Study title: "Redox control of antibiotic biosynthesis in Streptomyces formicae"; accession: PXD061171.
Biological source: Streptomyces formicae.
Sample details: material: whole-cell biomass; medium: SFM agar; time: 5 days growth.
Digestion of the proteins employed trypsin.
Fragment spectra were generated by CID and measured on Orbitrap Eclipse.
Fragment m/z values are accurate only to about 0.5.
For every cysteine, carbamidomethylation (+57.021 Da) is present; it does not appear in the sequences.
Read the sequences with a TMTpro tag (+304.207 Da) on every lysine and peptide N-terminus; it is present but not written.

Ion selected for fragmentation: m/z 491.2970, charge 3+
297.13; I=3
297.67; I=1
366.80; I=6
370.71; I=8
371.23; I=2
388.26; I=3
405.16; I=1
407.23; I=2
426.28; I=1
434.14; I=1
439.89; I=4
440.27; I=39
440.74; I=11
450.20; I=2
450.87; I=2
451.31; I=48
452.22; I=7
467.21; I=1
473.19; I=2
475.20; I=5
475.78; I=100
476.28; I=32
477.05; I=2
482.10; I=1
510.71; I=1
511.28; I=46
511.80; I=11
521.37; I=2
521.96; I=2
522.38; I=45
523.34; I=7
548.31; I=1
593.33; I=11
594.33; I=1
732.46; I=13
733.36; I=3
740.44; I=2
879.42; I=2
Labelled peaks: 451.31 [y1 +K], 522.38 [y2 +A], 593.33 [y3 +A], 297.13 [y3^2], 740.44 [y4 +F], 370.71 [y4^2], 732.46 [b4], 366.80 [b4^2], 879.42 [b5 +F], 440.27 [b5^2], 475.78 [b6^2 +A], 511.28 [b7^2 +A], 452.22 [y1 13C], 523.34 [y2 13C], 594.33 [y3 13C], 733.36 [b4 13C]
Best candidate: VQAEFAAK [secure, 98%]
PTMs: only the fixed ones | Monoisotopic mass: 1470.8692 Da | Error: +0.0 ppm | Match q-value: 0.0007 | From protein: Uncharacterized protein (KY5_2021, A0A291Q5P7) | Taxon: Streptomyces formicae | Measured neutral mass: 1470.869 Da | Order not shown by the fragments: V1-E4